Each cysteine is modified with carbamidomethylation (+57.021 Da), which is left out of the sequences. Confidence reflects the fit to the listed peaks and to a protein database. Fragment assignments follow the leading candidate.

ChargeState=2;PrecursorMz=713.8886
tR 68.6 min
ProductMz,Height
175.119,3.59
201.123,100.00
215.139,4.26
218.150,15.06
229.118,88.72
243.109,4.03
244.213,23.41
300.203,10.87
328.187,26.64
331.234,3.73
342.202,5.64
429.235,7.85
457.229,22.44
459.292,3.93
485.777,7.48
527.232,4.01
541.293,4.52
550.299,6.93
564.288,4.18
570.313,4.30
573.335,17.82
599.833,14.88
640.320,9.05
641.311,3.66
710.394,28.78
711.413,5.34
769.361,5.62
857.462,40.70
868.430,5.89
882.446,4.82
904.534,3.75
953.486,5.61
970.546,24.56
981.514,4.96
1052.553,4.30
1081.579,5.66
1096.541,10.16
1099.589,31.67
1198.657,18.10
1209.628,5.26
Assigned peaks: {"218.15": "y2", "331.23": "y3", "459.29": "y4", "573.34": "y5", "710.39": "y6", "857.46": "y7", "429.24": "y7++", "970.55": "y8", "485.78": "y8++", "1099.59": "y9", "550.30": "y9++", "1198.66": "y10", "599.83": "y10++", "229.12": "b2", "328.19": "b3", "457.23": "b4", "570.31": "b5", "1096.54": "b9", "1209.63": "b10", "1081.58": "y9-H2O", "541.29": "y9-H2O++", "201.12": "a2", "243.11": "NQ internal", "342.20": "IVE internal"}
Proposed sequence: DIVEIFHNQLAK
Assignment confidence: 0.99
Other candidates: nothing close
PTMs: none | Molecular formula: C65H103N17O19 | Theoretical neutral mass: 1425.7616 Da | Intensity explained: 83% | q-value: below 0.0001 | Measured neutral mass: 1425.763 Da

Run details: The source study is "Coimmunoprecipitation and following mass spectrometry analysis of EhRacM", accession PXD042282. Source species: Entamoeba histolytica HM-1:IMSS. Sample details: strain: HM-1:IMSS; material: trophozoites; genotype: empty vector (pEhEx-HA mock); treatment: DSP crosslinking; medium: BIS medium; extract: anti-HA co-immunoprecipitation eluate. The protease used was trypsin. Instrument used: Orbitrap Fusion Lumos.